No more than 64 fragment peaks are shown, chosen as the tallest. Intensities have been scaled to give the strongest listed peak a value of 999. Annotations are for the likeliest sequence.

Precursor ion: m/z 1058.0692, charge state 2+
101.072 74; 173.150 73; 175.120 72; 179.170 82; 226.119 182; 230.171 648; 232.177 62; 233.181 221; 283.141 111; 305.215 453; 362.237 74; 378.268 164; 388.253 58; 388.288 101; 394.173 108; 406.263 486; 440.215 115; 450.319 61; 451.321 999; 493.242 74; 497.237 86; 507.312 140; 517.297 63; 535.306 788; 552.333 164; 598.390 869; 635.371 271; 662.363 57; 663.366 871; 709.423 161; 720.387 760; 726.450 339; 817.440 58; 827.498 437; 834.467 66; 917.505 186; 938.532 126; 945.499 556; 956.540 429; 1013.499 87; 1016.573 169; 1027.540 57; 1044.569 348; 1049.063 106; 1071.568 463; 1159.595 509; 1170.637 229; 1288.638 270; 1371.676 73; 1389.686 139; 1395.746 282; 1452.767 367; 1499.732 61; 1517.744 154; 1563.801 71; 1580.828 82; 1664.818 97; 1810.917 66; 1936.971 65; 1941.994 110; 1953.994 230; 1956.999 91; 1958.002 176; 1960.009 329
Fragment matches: 451.321 y1 +K(+304.21); 598.390 y2 +F; 726.450 y3 +Q; 827.498 y4 +T; 956.540 y5 +E; 1071.568 y6 +D; 1170.637 y7 +V; 1395.746 y9 +PQ; 1452.767 y10 +G; 1580.828 y11 +Q; 406.263 b1 +(+304.21)-T; 535.306 b2 +E; 663.366 b3 +Q; 720.387 b4 +G; 817.440 b5 +P; 945.499 b6 +Q; 1044.569 b7 +V; 1159.595 b8 +D; 1288.638 b9 +E; 1389.686 b10 +T; 1517.744 b11 +Q; 1664.818 b12 +F; 709.423 y3-NH3; 938.532 y5-H2O; 1563.801 y11-NH3; 517.297 b2-H2O; 1027.540 b7-NH3; 1371.676 b10-H2O; 1499.732 b11-H2O; 378.268 a1; 507.312 a2; 635.371 a3; 917.505 a6; 1016.573 a7; 1049.063 parent-H2O++; 226.119 int PQ; 283.141 int QGP; 440.215 int PQVD; 101.072 imm(Q); 305.215 tag ion
Best hit: (+304.21)-TEQGPQVDETQFK(+304.21) [high]
Mods: a TMTpro tag on the N-terminus and a TMTpro tag on K13
Explained intensity: 79%
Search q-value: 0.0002
Residues the ladder does not order: none

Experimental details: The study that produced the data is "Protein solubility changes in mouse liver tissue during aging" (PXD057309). This one is from Mus musculus. Recorded for this sample: run type: fraction series; material: liver; fraction: 22. For digestion, trypsin was used. Fragmentation by HCD; spectra measured on Orbitrap Exploris 480.